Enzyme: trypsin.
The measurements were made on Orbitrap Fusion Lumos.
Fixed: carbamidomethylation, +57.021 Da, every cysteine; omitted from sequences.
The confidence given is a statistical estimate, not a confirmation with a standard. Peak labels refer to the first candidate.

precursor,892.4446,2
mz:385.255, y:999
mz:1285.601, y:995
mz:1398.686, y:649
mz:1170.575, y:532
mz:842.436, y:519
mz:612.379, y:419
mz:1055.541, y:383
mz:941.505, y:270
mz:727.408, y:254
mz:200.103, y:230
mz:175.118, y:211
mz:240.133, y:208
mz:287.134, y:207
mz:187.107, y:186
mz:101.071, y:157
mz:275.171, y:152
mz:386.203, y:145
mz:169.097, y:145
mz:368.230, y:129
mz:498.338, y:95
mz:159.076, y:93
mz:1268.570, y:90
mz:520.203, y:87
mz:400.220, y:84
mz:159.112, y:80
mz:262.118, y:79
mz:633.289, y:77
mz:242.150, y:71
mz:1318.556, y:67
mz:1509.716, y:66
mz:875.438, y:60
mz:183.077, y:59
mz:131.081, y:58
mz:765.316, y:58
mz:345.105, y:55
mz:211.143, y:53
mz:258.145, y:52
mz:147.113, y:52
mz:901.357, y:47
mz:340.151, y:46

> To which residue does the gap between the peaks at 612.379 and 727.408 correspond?
With a residue mass of 115.027, aspartate (D) matches the gap of 115.029.

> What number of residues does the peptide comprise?
It contains 16 residues.

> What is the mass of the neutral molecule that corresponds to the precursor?
Applying (m/z − 1.00728) × 2 yields 1782.875 Da.

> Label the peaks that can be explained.
175.118 y(1) +R, 385.255 y(3) +PL, 498.338 y(4) +I, 612.379 y(5) +N, 727.408 y(6) +D, 842.436 y(7) +D, 941.505 y(8) +V, 1055.541 y(9) +N, 1170.575 y(10) +D, 1285.601 y(11) +D, 1398.686 y(12) +L, 187.107 b(2) +VS, 258.145 b(3) +A, 386.203 b(4) +Q, 368.230 y(3)-NH3, 1268.570 y(11)-NH3, 1509.716 y(13)-NH3, 169.097 b(2)-H2O, 240.133 b(3)-H2O, 159.112 a(2), 131.081 int(SA-CO), 159.076 int(SA), 200.103 int(AQ), 211.143 int(IP), 242.150 int(QL), 287.134 int(SAQ), 345.105 int(DDN), 400.220 int(SAQL), 101.071 imm(Q)

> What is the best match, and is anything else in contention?
VSAQLDDNVDDNIPLR
Match confidence: very high, 99%